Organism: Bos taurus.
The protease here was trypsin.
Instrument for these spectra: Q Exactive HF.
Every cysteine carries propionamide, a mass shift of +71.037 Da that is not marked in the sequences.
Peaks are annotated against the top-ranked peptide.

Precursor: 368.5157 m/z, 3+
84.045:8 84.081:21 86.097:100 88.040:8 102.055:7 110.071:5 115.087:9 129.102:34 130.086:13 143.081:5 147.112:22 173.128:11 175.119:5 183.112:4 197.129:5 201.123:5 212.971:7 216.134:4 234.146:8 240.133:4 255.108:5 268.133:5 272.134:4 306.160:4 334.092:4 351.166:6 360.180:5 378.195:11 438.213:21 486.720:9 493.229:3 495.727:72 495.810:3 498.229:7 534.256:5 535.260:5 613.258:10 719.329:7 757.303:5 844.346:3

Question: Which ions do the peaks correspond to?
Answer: 147.112 (y1 +K), 234.146 (y2 +S), 378.195 (y4 +GS), 493.229 (y5 +D), 719.329 (y7 +PE), 438.213 (y8 2+ +R), 495.727 (y9 2+ +D), 306.160 (b5 2+), 129.102 (y1-H2O), 130.086 (y1-NH3), 216.134 (y2-H2O), 351.166 (y7-H2O 2+), 486.720 (y9-H2O 2+), 201.123 (a2), 272.134 (internal-DR), 498.229 (internal-DRPE), 84.045 (imm E-H2O), 84.081 (imm K-NH3), 86.097 (imm L/I), 88.040 (imm D), 102.055 (imm E)

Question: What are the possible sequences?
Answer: LDRPEDGSSK [0.99]

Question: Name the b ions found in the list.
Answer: b5.

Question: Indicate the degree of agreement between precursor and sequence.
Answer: The error is -0.2 ppm relative to the theoretical m/z of 368.5158.

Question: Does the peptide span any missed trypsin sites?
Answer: Zero.